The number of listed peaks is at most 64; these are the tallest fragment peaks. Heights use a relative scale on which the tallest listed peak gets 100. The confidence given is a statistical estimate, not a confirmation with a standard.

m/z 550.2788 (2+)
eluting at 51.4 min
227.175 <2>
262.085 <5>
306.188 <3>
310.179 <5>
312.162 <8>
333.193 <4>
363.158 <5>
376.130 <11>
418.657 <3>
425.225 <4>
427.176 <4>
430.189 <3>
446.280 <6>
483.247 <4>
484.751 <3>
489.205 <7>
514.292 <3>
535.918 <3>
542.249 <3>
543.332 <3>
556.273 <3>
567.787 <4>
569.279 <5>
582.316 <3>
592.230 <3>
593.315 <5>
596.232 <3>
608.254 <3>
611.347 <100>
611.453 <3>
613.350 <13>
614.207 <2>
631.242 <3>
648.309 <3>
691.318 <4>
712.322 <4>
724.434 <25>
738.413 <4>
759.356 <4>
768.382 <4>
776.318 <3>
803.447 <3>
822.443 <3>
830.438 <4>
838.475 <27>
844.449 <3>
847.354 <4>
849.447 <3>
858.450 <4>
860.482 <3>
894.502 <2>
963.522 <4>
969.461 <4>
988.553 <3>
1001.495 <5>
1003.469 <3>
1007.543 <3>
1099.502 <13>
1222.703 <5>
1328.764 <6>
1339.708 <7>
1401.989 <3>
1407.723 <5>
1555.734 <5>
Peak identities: 514.29: y4, 611.35: y5 +P, 724.43: y6 +L, 838.48: y7 +N, 262.09: b2 +NM[Oxidation], 376.13: b3 +N, 489.21: b4 +L, 484.75: y8-17^2
Peptide matches:
- NM[Oxidation]NLPEIPR | near certain, 99%
Formula: C46H78N14O15S
Theoretical neutral mass: 1098.5492 Da
Intensity explained: 44%
Backbone bonds with an ion: 4 of 8
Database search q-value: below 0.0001
Species: Homo sapiens
Order taken from the database: N1-M2, E6-R9

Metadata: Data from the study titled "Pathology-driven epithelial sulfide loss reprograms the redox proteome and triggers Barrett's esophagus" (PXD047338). Derived from Homo sapiens. Proteins were subjected to digestion with trypsin. Which instrument? timsTOF Pro 2.